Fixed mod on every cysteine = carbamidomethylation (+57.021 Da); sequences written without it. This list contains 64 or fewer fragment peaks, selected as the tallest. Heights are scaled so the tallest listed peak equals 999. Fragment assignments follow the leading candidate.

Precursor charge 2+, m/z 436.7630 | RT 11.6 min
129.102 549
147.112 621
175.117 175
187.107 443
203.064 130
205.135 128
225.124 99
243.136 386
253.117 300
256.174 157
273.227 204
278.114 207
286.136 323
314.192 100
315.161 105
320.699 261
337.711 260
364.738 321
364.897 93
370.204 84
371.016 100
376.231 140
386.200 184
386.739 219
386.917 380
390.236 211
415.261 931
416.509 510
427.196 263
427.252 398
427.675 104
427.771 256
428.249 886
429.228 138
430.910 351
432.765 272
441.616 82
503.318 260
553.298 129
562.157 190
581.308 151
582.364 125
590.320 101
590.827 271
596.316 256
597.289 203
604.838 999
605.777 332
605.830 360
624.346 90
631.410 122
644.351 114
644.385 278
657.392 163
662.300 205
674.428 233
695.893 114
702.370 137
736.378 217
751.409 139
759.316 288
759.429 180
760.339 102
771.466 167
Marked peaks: y1 147.112; y4 390.236; y5 503.318; y6 674.428; y6^2+ 337.711; y7 771.466; b3 370.204; b5 582.364; y1-H2O 129.102; y2-NH3 187.107; y6-NH3 657.392; precursor-NH3^2+ 428.249
Sequence: TPK[Carbamyl]IVSGK
Probability: 60%
Other contenders: [Carbamyl]-TPKIVSGK (confidence 30%)

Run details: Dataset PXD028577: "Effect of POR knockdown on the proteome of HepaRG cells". The sample originates from Homo sapiens. Sample details: strain: HepaRG; material: differentiated HepaRG cells; genotype: vector control. The peptides result from digestion with trypsin. What were the spectra measured on? 6550 iFunnel Q-TOF LC/MS.